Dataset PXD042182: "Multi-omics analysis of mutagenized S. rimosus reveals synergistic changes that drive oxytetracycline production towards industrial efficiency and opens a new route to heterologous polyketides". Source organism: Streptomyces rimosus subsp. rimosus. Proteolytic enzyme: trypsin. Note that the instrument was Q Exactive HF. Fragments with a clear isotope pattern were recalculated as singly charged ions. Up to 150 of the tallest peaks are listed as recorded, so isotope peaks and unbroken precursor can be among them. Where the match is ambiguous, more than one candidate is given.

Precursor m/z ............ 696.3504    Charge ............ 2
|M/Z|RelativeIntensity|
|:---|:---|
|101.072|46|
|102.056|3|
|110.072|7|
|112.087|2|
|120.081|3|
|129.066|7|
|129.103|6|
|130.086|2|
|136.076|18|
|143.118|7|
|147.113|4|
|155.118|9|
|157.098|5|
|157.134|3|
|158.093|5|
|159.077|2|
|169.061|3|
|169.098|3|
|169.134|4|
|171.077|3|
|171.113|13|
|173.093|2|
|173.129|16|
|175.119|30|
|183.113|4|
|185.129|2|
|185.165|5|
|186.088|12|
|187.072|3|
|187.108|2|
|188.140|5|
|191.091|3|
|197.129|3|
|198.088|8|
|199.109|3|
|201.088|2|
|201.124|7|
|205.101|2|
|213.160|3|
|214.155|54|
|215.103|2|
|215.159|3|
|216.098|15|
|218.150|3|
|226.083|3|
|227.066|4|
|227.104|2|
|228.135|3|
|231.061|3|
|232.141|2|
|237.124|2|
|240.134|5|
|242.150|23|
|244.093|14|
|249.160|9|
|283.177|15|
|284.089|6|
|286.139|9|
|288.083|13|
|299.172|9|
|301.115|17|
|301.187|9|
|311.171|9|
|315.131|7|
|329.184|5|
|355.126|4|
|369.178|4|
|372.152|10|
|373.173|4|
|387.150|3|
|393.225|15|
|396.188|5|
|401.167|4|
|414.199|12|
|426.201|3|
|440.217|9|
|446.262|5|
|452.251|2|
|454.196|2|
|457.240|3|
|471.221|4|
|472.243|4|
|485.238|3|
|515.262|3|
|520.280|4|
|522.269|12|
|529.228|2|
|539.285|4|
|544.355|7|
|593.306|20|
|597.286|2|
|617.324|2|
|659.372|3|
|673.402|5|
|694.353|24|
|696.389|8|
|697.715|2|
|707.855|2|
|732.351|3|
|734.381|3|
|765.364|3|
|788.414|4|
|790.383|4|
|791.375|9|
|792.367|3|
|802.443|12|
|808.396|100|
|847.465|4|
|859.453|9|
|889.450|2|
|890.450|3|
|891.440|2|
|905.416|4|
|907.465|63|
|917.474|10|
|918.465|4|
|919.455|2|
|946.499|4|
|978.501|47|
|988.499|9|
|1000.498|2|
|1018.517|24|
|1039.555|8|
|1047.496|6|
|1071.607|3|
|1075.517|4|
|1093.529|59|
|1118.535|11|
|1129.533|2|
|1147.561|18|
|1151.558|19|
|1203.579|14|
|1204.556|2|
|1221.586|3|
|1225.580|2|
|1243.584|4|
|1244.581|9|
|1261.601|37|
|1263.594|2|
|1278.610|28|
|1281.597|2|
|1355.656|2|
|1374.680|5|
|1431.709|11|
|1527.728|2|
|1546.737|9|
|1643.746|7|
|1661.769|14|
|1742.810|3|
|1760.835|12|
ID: IGQDAVNTAEAFR (99%)
Theoretical neutral mass: 1390.6841 Da
Precursor error: +1.5 ppm
Explained intensity: 49%
Cleavages seen: 11 of 12
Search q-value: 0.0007
From protein: Signal recognition particle protein (ffh, A0ABY3YXF2)
Protein positions: 227-239
Protein's organism: Streptomyces rimosus
Measured neutral mass: 1390.686 Da
Peptide ends: one end was not made by the enzyme
Stretches of unproven order: A11-F12
Ion assignments:
175.119,y1
393.225,y3
522.269,y4
593.306,y5
694.353,y6
808.396,y7
907.465,y8
978.501,y9
1093.529,y10
1221.586,y11
1278.610,y12
171.113,b2
299.172,b3
414.199,b4
485.238,b5
158.093,y1-NH3
790.383,y7-H2O
791.375,y7-NH3
889.450,y8-H2O
1075.517,y10-H2O
1203.579,y11-H2O
1204.556,y11-NH3
396.188,b4-H2O
143.118,a2
457.240,a5
159.077,int. DA-CO
173.093,int. TA
186.088,int. GQ
187.072,int. DA
198.088,int. NT-H2O
201.088,int. AE
216.098,int. NT
244.093,int. QD
286.139,int. DAV
301.115,int. GQD
315.131,int. QDA
372.152,int. GQDA
373.173,int. TAEA
101.072,Q immonium
102.056,E immonium
112.087,R-NH3 immonium
120.081,F immonium